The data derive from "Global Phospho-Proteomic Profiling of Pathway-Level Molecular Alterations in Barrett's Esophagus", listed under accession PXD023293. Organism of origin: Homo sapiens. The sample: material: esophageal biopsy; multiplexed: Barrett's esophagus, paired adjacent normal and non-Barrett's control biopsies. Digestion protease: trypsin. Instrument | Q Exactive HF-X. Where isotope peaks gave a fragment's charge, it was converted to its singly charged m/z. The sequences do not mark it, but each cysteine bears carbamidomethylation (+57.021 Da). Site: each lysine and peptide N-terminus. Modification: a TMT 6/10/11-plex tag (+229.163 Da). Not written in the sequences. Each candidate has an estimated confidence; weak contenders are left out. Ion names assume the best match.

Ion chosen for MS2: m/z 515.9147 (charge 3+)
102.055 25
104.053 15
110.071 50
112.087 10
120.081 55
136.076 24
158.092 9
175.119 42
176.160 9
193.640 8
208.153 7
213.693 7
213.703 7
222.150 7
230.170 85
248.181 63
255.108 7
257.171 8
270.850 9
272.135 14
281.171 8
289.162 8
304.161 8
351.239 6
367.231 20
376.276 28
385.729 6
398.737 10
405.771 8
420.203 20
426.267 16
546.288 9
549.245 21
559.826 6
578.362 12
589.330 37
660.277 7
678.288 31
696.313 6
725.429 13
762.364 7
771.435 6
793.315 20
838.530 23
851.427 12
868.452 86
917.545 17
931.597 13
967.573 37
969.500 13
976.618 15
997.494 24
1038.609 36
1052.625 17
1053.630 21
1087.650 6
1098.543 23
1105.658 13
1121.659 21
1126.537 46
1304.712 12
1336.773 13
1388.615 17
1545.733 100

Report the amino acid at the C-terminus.
Arginine (R).

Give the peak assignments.
immonium E 102.055; immonium M 104.053; immonium R-NH3 112.087; immonium F 120.081; immonium Y 136.076; y1-NH3 158.092; y1 175.119; b1^2 193.640; b2^2 222.150; whole tag 230.170; y2-NH3 272.135; y2 289.162; y3 420.203; b2-NH3 426.267; y4 549.245; a3 578.362; b3-NH3 589.330; y5-H2O 660.277; y5 678.288; y6 793.315; b5-NH3 851.427; b5 868.452; a6 969.500; b6 997.494; a7 1098.543; b7 1126.537; p 1545.733

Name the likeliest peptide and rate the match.
RGYFDEEMNR
Estimated confidence: almost certain, 99%
Lower-ranked matches: n/a